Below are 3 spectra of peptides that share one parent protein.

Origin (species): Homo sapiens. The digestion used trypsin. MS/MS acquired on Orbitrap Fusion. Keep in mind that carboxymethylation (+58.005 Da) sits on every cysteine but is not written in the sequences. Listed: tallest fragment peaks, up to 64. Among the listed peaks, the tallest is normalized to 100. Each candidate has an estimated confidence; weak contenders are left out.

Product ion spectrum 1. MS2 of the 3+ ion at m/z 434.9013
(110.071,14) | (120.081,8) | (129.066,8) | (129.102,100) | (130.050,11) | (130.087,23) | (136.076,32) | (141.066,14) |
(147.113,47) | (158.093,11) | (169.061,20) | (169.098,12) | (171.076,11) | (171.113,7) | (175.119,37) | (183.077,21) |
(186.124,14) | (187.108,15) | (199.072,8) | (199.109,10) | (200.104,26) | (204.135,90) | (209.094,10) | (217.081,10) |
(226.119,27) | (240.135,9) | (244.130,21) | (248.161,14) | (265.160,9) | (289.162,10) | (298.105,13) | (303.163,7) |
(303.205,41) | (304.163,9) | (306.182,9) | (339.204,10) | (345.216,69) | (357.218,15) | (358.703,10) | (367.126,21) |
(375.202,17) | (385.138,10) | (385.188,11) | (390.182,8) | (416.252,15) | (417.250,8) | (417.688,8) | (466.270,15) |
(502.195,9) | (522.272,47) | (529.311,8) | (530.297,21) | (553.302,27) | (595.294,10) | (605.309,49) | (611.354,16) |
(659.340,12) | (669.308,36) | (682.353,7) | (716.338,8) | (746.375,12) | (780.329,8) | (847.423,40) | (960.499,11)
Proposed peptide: VDKITSENAPTK [high, 99%]
Labelled peaks: 147.11 [y1], 248.16 [y2], 345.22 [y3], 416.25 [y4], 530.30 [y5], 659.34 [y6], 746.38 [y7], 847.42 [y8], 960.50 [y9], 129.10 [y1-H2O], 130.09 [y1-NH3], 187.11 [a2], 357.22 [int DKI]

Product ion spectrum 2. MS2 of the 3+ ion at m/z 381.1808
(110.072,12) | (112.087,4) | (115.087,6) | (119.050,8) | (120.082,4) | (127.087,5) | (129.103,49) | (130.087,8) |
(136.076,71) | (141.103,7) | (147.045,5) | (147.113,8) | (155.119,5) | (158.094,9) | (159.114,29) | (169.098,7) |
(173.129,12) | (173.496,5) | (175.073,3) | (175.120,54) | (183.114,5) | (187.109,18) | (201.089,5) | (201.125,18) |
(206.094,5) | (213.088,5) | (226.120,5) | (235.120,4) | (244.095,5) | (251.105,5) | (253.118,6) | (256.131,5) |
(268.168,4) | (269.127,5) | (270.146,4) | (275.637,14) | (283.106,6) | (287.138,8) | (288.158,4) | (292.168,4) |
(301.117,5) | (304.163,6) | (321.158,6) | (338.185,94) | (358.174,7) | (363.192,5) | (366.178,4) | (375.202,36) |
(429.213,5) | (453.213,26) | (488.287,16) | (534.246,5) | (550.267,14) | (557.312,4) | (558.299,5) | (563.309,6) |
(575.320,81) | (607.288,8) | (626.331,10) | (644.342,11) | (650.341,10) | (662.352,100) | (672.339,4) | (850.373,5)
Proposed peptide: YKNEGPDYR [high, 99%]
Labelled peaks: 175.12 [y1], 338.19 [y2], 453.21 [y3], 550.27 [y4], 275.64 [y4²⁺], 607.29 [y5], 850.37 [y7], 292.17 [b2], 158.09 [y1-NH3], 321.16 [y2-NH3], 283.11 [int NEG-H2O], 301.12 [int NEG], 429.21 [int KNEG], 112.09 [imm R-NH3], 136.08 [imm Y]

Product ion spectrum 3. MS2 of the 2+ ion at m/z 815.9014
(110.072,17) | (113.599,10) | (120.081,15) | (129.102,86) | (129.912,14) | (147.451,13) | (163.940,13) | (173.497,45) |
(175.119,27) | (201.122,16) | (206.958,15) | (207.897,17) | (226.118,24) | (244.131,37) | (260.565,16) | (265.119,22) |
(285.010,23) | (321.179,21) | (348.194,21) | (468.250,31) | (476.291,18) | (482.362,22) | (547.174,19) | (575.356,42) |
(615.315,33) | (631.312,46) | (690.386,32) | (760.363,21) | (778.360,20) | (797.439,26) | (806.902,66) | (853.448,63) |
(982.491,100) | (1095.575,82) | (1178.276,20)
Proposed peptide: EYDKLEYDVTVTR [high, 99%]
Labelled peaks: 175.12 [y1], 476.29 [y4], 575.36 [y5], 690.39 [y6], 853.45 [y7], 982.49 [y8], 1095.58 [y9], 778.36 [b6], 631.31 [b5-H2O], 760.36 [b6-H2O], 265.12 [a2], 806.90 [precursor-H2O²⁺], 244.13 [int DK]

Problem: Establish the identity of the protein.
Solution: Pleckstrin homology domain-containing family A member 5 (PLEKHA5, Q9HAU0).

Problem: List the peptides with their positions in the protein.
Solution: VDKITSENAPTK (277-288), EYDKLEYDVTVTR (721-733), YKNEGPDYR (797-805).

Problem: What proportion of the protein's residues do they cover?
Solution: The peptides include 34 of the 1116 residues of the protein (3%).